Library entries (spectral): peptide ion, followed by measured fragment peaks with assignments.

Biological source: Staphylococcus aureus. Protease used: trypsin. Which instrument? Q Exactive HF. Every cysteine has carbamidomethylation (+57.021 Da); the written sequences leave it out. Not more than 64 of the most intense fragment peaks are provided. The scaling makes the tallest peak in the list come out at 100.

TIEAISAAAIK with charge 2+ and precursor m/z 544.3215
84.045 3 imm(E-18)
84.081 3 imm(K-17)
86.097 31 imm(L/I)
87.056 4
101.071 12
102.055 2 imm(E)
110.072 4
120.081 8
129.102 5 y1-18
130.086 3 y1-17
136.076 3
142.123 6
143.118 5
147.113 7 y1
157.134 2
159.076 2 SA internal
159.113 3
169.134 2
173.092 2 EA-28 internal
173.129 3 IS-28 internal
175.119 2
187.144 100 a2
201.087 4 EA internal
201.123 2 IS internal
214.119 2 AAA internal
215.139 17 b2
230.114 5 SAA internal
233.165 9
235.119 2
243.134 2 IE internal
260.197 5 y2
261.160 5
283.140 3
301.151 11 SAAA internal
314.171 2 IEA internal
325.187 3
331.234 6 y3
341.145 2
343.197 2 AISA internal
344.181 4 b3
372.188 2
386.239 2
396.224 2
402.271 5 y4
412.182 3
414.235 5
430.193 2
452.189 2
454.230 2
473.308 3 y5
483.220 3
485.272 3
501.231 3
519.271 2
525.267 3
560.340 9 y6
596.303 2
614.314 3
615.253 2
632.355 2
673.424 3 y7
729.408 6
744.460 4 y8
873.504 7 y9
Assignment confidence: 0.99

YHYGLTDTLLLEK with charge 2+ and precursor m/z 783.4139
110.072 41 imm(H)
116.071 5
120.081 13
129.103 17 y1-18
130.086 13 y1-17
136.076 27 imm(Y)
147.113 17 y1
166.061 24
171.113 4 GL internal
175.119 8
181.097 5
183.113 5
183.149 15
199.181 4 LL-28 internal
200.140 8
211.144 7
215.139 9 LT internal
217.082 4 TD internal
227.176 5 LL internal
228.113 19
231.098 4
233.165 5
235.144 5
240.135 6
243.134 5 LE internal
258.145 15 y2-18
273.135 32 a2
276.155 8 y2
284.103 32
287.135 4
301.130 100 b2
310.140 4
312.192 4
319.111 5
328.151 4
330.166 4 LTD internal
372.224 6
389.239 10 y3
397.209 4
431.214 4 LTDT internal
464.193 18 b3
502.324 10 y4
511.251 7
583.307 5
601.319 5
619.344 6
624.335 4
634.297 4 b5
696.396 4
714.403 4
716.457 4 y6
746.374 4
764.383 4
810.414 4
860.387 4
901.443 3
933.411 6 b8-18
951.418 5 b8
1014.524 4
1064.503 5 b9
1102.637 6 y10
1125.510 4
1168.565 7
1265.701 8 y11
Assignment confidence: 0.99

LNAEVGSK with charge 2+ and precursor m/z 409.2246
70.066 14
72.081 13 imm(V)
74.061 2
84.045 4 imm(E-18)
84.081 22 imm(K-17)
86.097 100 imm(L/I)
101.108 2 imm(K)
102.055 6 imm(E)
105.066 2
110.072 5
115.087 4
120.081 3
129.103 29 y1-18
130.087 20 y1-17
132.066 2
136.076 27
141.066 6
141.103 2
147.113 41 y1
157.134 25
158.093 3 NA-28 internal
159.077 5
173.092 2 AE-28 internal
175.119 11
183.113 13
185.129 3
186.088 7 NA internal
187.072 2
198.124 2
199.108 2
200.140 3 a2
201.087 4 AE internal
201.123 2 EV-28 internal
211.108 7 b2-17
214.637 2
216.134 3 y2-18
218.150 3
226.119 4
227.103 2
228.135 6 b2
229.119 2 EV internal
230.077 7
234.145 7 y2
235.144 24
251.139 5 y5-18^2+
254.150 4
263.139 4
273.155 3 y3-18
291.167 16 y3
305.182 6
310.176 19
315.130 4 NAE internal
329.146 2
330.145 4
335.657 2
382.281 5
383.194 2
390.235 14 y4
501.266 2 y5-18
519.277 3 y5
590.314 5 y6
633.319 4
687.331 2 y7-17
704.361 2 y7
Assignment confidence: 0.99

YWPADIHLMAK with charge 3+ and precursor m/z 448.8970
107.050 4
110.072 29 imm(H)
119.049 7
120.081 9
129.102 24 y1-18
130.065 6
130.086 18 y1-17
132.081 19
136.076 84 imm(Y)
141.102 29
147.113 21 y1
158.084 5
159.092 44 imm(W)
163.087 8
166.061 3
169.076 4
169.097 11
170.060 10
187.087 15
191.082 100
199.180 3
200.139 4 y2-18
201.124 4 y2-17
212.139 3
218.150 18 y2
223.155 8
251.150 21
253.639 4
267.637 9
269.161 3
277.134 8
284.124 27 PAD internal
300.171 4 y5^2+
322.155 40 a2
324.179 7
348.167 3
349.190 12 y3
350.151 6 b2
364.180 7
364.234 8 IHL internal
366.177 18 DIH internal
369.213 8
382.190 5 HLM internal
397.207 5 PADI internal
409.219 5
437.214 13 ADIH internal
453.228 5 HLMA internal
462.274 12 y4
479.262 11 DIHL internal
498.271 4 y9^2+
506.272 7
522.303 4
534.267 17 PADIH internal
550.298 12
599.333 11 y5
610.301 4
619.358 3
647.350 7 PADIHL internal
672.404 5
681.340 8
712.417 6 y6
752.376 3
827.445 8 y7
898.482 9 y8
Assignment confidence: 0.98

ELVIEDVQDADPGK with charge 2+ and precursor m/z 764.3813
110.072 17
120.081 4
129.102 13 y1-18
130.086 5 y1-17
136.076 4
141.066 5
147.113 15 y1
159.077 5 DA-28 internal
175.119 7
185.165 20 LV-28 internal
186.087 5
186.124 5 y2-18
187.072 15 DA internal
187.108 4 y2-17
197.129 12
201.124 3
204.135 17 y2
213.160 12 LV internal
215.139 71 a2
225.124 12 b2-18
228.134 5 VQ internal
229.119 5
243.134 75 b2
244.093 7 QD internal
245.077 5 ED internal
273.135 12
283.177 6 y3-18
286.140 4
294.181 4
296.197 6
301.130 12
301.187 100 y3
316.114 7
317.218 4
324.192 10 b3-18
326.135 3 EDV-18 internal
340.139 4
342.202 20 b3
343.162 6 DVQ internal
344.145 4 EDV internal
357.177 5
358.161 12 IED internal
391.193 6
412.147 6
416.215 7 y4
430.157 11 QDAD internal
448.183 4
457.230 6 VIED internal
487.251 8 y5
529.225 4
587.278 4
602.279 8 y6
713.311 4 y7-17
730.337 5 y7
757.383 4
773.293 3
818.400 9
829.405 6 y8
871.472 3
944.432 7 y9
1045.528 4
1073.475 10 y10
1186.559 7 y11
1231.607 10
Assignment confidence: 0.99